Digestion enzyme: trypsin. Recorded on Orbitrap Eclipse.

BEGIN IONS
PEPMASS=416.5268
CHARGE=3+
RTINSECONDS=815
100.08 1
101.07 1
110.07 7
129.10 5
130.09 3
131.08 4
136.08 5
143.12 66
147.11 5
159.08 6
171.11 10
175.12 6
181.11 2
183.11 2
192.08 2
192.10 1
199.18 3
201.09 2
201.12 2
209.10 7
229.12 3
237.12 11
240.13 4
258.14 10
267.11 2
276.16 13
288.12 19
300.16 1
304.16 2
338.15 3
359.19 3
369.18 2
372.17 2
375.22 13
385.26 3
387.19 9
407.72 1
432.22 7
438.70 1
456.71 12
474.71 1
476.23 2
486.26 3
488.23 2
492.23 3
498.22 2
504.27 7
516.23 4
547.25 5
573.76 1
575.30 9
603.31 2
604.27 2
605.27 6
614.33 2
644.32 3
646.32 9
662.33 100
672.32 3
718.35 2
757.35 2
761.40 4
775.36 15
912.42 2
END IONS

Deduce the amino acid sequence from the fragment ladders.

The neutral mass calculated from the precursor m/z 416.5268 and charge 3+ is 1246.559 Da.

y ions in order from the C-terminus, measured from water plus a proton (19.018):
y1 175.12: +156.10 = R
y2 304.16: +129.04 = E
y3 432.22: +128.06 = Q
y4 547.25: +115.03 = D
y5 646.32: +99.07 = V
y6 775.36: +129.04 = E
y7 912.42: +137.06 = H
Beyond the last y ion, up to the whole peptide (MH+): 335.15 = a gap (residues unknown)

So far the sequence reads {335.15}HEVDQER, with masses in place of the unread parts.

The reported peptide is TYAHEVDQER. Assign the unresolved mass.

Gap 335.15 -> TYA (335.148)
Peptide mass: 1246.558 Da (calculated).

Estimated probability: 99%
Annotation: {"775.36": "y6", "456.71": "y7++", "237.12": "a2", "646.32": "y5", "110.07": "imm. H", "432.22": "y3", "175.12": "y1", "136.08": "imm. Y", "547.25": "y4", "492.23": "y8++", "757.35": "y6-H2O", "912.42": "y7", "304.16": "y2", "573.76": "y9++", "101.07": "imm. Q"}